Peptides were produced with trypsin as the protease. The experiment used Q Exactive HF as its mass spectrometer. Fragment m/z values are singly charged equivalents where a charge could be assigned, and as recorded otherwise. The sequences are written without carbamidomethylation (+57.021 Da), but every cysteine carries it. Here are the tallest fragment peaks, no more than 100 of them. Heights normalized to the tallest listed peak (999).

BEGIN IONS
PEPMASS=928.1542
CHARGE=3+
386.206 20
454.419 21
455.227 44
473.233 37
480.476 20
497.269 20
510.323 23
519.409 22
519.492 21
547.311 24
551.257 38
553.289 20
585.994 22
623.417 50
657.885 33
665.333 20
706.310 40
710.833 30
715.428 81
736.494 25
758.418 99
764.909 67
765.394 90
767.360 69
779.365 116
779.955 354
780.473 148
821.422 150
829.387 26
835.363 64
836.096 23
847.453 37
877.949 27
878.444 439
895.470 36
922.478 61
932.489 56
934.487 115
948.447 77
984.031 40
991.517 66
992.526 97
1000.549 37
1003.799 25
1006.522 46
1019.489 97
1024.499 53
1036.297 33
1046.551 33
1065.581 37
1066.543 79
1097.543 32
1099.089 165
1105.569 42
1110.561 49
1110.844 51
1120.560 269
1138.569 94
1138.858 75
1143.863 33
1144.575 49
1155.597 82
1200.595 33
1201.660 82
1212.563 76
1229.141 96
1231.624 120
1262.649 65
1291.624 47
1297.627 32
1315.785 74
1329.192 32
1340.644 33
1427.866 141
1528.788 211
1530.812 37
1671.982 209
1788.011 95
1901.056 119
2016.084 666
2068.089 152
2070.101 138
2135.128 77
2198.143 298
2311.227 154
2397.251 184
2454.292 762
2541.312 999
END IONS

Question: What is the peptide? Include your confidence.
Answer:
1. GALSGSLETVILGLMKSTAQYDASEIK (0.99)

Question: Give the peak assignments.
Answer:
* 386.206 = b5
* 455.227 = b6-H2O
* 473.233 = b6
* 547.311 = y5
* 821.422 = y15²⁺
* 877.949 = y16²⁺
* 922.478 = parent-NH3³⁺
* 934.487 = y17²⁺
* 984.031 = y18²⁺
* 1024.499 = y9
* 1099.089 = y20²⁺
* 1155.597 = y21²⁺
* 1212.563 = y11
* 1262.649 = y24-NH3²⁺
* 1340.644 = y12
* 2068.089 = y19
* 2397.251 = y22
* 2454.292 = y23
* 2541.312 = y24

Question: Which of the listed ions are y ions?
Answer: y5, y9, y11, y12, y15, y16, y17, y18, y19, y20, y21, y22, y23 and y24.

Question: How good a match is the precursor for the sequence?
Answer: Calculated m/z: 928.1563; error: -2.2 ppm.

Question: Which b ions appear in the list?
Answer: b5 and b6.

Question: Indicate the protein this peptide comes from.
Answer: Annexin (anxa2a, Q804G9), residues 87 to 113.